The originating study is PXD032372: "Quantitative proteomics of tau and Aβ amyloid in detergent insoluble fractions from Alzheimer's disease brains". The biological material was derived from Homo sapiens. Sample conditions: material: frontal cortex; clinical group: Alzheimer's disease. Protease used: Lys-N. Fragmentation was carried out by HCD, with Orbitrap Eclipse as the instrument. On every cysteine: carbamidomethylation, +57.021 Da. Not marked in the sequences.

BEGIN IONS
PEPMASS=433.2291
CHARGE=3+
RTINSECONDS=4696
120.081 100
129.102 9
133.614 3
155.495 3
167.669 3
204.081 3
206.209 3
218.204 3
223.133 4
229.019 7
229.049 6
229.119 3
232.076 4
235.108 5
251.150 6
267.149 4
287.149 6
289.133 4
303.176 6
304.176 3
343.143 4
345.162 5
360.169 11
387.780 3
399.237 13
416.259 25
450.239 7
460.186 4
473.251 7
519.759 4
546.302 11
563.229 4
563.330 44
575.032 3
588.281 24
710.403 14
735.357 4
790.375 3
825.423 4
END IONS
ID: KCALDFFRQI
Confidence: near certain, 99%
Modifications: only the fixed ones
Molecular formula: C59H92N16O15S
Calculated monoisotopic mass: 1296.6649 Da
Precursor error: +0.5 ppm
Matched intensity: 76%
From protein: NADH dehydrogenase [ubiquinone] 1 alpha subcomplex subunit 8 (NDUFA8, P51970)
Location: 65-74
Taxon: Homo sapiens
Measured neutral mass: 1296.665 Da
Stretches of unproven order: K1-C2, Q9-I10
Interpreted peaks: 120.081 (immonium F); 204.081 (int CA-CO); 229.119 (int LD); 232.076 (int CA); 289.133 (b2); 304.176 (int FR); 343.143 (b3-NH3); 360.169 (b3); 399.237 (y3-NH3); 416.259 (y3); 460.186 (int CALD); 473.251 (b4); 519.759 (b8++); 546.302 (y4-NH3); 563.330 (y4); 588.281 (b5); 710.403 (y5); 735.357 (b6); 825.423 (y6)